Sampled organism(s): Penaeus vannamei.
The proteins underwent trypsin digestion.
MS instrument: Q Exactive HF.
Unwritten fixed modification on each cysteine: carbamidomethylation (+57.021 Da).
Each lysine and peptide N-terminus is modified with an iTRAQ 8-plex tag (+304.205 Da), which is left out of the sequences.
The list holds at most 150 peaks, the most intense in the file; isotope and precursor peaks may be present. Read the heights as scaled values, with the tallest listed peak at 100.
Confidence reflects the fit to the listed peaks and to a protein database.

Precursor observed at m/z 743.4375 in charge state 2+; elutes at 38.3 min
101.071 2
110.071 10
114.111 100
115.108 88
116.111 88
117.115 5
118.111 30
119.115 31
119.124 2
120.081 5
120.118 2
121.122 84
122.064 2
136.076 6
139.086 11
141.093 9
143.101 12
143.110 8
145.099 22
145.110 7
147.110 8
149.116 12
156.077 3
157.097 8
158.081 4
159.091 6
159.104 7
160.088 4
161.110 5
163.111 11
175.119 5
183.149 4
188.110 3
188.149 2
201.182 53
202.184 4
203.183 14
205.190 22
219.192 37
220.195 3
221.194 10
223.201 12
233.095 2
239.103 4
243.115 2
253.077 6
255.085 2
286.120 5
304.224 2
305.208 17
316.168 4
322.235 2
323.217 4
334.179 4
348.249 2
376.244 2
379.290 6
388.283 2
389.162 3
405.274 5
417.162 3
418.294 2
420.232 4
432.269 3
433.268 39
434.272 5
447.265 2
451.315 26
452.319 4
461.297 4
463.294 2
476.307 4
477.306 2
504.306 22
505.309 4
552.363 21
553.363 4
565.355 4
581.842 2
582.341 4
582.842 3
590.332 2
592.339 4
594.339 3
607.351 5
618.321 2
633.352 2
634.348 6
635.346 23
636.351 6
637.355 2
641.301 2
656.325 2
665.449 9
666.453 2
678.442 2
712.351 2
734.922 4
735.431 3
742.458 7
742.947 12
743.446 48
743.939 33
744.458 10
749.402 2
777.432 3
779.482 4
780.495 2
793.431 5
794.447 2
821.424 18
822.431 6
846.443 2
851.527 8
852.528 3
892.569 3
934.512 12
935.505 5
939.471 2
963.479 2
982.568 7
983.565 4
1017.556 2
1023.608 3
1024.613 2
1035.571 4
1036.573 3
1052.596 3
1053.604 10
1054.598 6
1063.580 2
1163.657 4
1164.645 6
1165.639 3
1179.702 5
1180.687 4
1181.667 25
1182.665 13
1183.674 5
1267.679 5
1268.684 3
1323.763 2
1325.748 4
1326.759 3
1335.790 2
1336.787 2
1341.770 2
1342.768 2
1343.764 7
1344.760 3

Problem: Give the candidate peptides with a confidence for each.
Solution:
1. QAMWITK: 99%

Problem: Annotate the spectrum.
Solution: 101.071 (immonium Q) | 114.111 (tag reporter) | 115.108 (tag reporter) | 116.111 (tag reporter) | 117.115 (tag reporter) | 118.111 (tag reporter) | 119.115 (tag reporter) | 120.118 (tag reporter) | 121.122 (tag reporter) | 159.091 (immonium W) | 389.162 (int(AMW)) | 405.274 (a1+) | 433.268 (b1+) | 434.272 (b1+ iso1) | 451.315 (y1+) | 452.319 (y1+ iso1) | 476.307 (a2+) | 477.306 (a2+ iso1) | 504.306 (b2+) | 505.309 (b2+ iso1) | 552.363 (y2+) | 553.363 (y2+ iso1) | 607.351 (a3+) | 618.321 (b3-NH3+) | 635.346 (b3+) | 636.351 (b3+ iso1) | 637.355 (b3+ iso2) | 665.449 (y3+) | 666.453 (y3+ iso1) | 734.922 (parent-NH3++) | 793.431 (a4+) | 821.424 (b4+) | 822.431 (b4+ iso1) | 851.527 (y4+) | 852.528 (y4+ iso1) | 934.512 (b5+) | 982.568 (y5+) | 983.565 (y5+ iso1) | 1017.556 (b6-H2O+) | 1053.604 (y6+)

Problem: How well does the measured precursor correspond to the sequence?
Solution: With a calculated m/z of 743.4390, the error comes to -2.0 ppm.

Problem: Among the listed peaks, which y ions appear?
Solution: y1, y2, y3, y4, y5 and y6.